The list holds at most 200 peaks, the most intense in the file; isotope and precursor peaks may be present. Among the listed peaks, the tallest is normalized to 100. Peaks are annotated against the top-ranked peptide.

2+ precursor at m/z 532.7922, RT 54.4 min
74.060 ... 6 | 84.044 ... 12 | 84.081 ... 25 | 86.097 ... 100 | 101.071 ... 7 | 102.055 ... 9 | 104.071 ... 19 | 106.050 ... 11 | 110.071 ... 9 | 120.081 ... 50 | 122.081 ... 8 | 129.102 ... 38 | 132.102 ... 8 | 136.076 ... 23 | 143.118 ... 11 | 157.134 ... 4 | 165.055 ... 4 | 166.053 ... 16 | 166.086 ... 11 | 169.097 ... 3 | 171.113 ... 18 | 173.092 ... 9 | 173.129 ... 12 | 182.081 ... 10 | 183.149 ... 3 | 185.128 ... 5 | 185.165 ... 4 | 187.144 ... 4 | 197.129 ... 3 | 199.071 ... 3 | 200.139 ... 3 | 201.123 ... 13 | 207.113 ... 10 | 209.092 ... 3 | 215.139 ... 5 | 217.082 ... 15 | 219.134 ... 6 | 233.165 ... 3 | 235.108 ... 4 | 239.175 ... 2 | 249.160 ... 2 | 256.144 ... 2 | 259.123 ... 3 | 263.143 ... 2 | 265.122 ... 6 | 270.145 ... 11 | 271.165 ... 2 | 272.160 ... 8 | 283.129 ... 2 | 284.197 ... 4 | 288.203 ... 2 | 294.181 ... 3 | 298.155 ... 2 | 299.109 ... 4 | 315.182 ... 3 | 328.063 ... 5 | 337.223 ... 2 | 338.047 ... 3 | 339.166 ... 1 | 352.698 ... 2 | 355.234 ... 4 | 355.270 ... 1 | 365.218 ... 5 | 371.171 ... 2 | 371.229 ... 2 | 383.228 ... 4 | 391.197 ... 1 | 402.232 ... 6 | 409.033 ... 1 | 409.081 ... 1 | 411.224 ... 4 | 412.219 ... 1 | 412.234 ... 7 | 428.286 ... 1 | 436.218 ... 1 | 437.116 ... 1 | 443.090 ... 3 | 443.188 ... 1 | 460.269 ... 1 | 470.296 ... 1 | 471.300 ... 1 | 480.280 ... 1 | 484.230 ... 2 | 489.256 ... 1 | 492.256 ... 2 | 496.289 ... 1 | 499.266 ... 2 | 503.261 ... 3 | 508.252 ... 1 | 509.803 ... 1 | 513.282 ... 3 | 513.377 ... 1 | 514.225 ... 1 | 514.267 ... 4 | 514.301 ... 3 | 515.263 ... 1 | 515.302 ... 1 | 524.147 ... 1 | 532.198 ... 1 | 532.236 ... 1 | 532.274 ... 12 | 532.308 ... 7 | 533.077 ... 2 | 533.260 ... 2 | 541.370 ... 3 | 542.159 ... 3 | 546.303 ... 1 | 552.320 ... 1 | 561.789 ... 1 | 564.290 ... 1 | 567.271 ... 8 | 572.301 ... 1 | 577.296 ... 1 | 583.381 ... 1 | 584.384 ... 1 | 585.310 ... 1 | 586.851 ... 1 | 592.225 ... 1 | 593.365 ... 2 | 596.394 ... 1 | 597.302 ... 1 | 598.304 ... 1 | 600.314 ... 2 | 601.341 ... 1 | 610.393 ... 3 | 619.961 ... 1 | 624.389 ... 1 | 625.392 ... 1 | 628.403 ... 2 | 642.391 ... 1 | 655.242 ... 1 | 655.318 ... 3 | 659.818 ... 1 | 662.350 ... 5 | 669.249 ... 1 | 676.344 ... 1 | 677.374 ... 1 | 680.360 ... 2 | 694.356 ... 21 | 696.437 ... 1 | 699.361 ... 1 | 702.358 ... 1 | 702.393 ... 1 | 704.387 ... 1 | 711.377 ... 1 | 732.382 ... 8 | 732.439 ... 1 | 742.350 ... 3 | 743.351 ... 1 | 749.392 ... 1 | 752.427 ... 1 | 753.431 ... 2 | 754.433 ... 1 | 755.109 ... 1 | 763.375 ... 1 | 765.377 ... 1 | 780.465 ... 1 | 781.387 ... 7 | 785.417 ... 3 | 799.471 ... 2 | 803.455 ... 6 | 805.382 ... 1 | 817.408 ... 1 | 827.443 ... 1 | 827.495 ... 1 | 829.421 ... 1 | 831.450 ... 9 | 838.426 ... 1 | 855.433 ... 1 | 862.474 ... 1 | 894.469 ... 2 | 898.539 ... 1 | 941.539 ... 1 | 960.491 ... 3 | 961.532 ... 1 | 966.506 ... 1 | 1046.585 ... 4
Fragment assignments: 182.081 (y1) | 283.129 (y2) | 411.224 (y3) | 597.302 (y4) | 694.356 (y5) | 781.387 (y6) | 391.197 (y6 2+) | 894.469 (y7) | 171.113 (b2) | 284.197 (b3) | 371.229 (b4) | 676.344 (y5-H2O) | 339.166 (y5-NH3 2+) | 763.375 (y6-H2O) | 143.118 (a2) | 272.160 (internal AIS) | 371.171 (internal SPW) | 412.234 (internal PWK) | 499.266 (internal SPWK) | 513.282 (internal PWKT) | 74.060 (immonium T) | 84.081 (immonium K-NH3) | 86.097 (immonium L/I) | 136.076 (immonium Y) | 598.304 (y4 M+1)
Best hit: VAISPWKTY 0.99
Modified residues: none
Molecular formula: C52H77N11O13
Calculated monoisotopic mass: 1063.5702 Da
Intensity explained: 32%
Bond coverage: 7 of 8
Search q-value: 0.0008
Protein: Aminopeptidase B (RNPEP, Q9H4A4)
Species: Homo sapiens
Residues whose order the peaks leave open: V1-A2

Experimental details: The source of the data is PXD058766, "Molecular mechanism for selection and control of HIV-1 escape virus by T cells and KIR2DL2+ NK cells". The study covers Homo sapiens and Human immunodeficiency virus 1. The sample: strain: CD4.221-C*12:02; material: B lymphoblastoid cells; treatment: HIV-1 NL4-3 PolV472A infection; genotype: virus Pol V472A mutant; time: 3 days post infection; extract: HLA class I peptides (W6/32 immunoprecipitation); fraction: odd fraction pool. The samples were not digested with a protease. The data come from Q Exactive HF.